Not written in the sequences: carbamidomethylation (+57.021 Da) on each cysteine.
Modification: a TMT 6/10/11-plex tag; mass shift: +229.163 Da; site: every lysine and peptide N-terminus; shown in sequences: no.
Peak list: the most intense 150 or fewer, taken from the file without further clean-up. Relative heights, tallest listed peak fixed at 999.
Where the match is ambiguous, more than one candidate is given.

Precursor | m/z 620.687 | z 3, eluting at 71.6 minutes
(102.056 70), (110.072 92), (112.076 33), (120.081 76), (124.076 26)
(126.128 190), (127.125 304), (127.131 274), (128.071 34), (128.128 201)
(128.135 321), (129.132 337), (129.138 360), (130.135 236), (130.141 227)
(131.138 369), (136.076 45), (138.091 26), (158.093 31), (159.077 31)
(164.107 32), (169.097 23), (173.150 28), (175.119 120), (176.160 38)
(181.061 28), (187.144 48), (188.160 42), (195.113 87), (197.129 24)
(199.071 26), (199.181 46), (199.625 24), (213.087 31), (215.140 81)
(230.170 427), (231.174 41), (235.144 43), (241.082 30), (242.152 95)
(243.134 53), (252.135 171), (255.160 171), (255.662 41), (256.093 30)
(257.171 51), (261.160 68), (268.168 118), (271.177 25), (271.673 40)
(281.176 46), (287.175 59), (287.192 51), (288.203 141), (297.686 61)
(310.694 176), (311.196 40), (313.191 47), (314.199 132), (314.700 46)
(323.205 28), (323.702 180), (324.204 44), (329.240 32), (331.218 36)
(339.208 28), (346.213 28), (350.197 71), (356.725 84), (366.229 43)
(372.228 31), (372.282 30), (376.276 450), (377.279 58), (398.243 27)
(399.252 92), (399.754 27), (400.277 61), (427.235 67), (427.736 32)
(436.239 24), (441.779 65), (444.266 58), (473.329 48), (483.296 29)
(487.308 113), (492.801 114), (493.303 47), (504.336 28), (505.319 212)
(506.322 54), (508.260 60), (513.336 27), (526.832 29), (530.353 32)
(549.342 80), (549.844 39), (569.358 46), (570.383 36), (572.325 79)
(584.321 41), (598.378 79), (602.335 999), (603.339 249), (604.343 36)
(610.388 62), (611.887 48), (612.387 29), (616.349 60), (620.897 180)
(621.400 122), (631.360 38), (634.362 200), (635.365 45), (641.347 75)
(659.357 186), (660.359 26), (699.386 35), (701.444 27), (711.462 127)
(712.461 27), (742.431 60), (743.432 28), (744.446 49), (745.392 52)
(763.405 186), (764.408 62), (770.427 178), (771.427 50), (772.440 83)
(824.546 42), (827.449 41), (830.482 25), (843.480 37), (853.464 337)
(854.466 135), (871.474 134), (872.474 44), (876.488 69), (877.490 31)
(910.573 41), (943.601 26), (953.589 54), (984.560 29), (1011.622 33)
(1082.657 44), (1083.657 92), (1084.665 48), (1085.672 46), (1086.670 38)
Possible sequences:
* GLSDPATLLEEEK | 99%
Explained intensity: 56%; Cleavages seen: 12 of 12; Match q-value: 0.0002; Observed mass: 1859.039 Da; Residues the ladder does not order: none
Ion assignments: immonium E at 102.056; reporter at 126.128; reporter at 127.125; reporter at 127.131; reporter at 128.128; reporter at 128.135; reporter at 129.132; reporter at 129.138; reporter at 130.135; reporter at 130.141; reporter at 131.138; whole tag at 230.170; whole tag+i at 231.174; b1 at 287.192; a2 at 372.282; y1 at 376.276; y1+i at 377.279; b2 at 400.277; b3 at 487.308; y2 at 505.319; y2+i at 506.322; y8-H2O^2 at 572.325; b4-H2O at 584.321; b4 at 602.335; b4+i at 603.339; b4+2i at 604.343; y3-H2O at 616.349; y3 at 634.362; y3+i at 635.365; b5 at 699.386; a6 at 742.431; a6+i at 743.432; y4-H2O at 745.392; y4 at 763.405; y4+i at 764.408; b6 at 770.427; b6+i at 771.427; a7 at 843.480; b7-H2O at 853.464; b7-H2O+i at 854.466; b7 at 871.474; b7+i at 872.474; y5 at 876.488; y5+i at 877.490; b8 at 984.560

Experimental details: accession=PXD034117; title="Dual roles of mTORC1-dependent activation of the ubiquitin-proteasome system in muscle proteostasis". Taxonomy: Mus musculus. Conditions of this sample: material: skeletal muscle. The peptides come from proteins digested with trypsin. Tandem mass spectra were obtained on Q Exactive HF.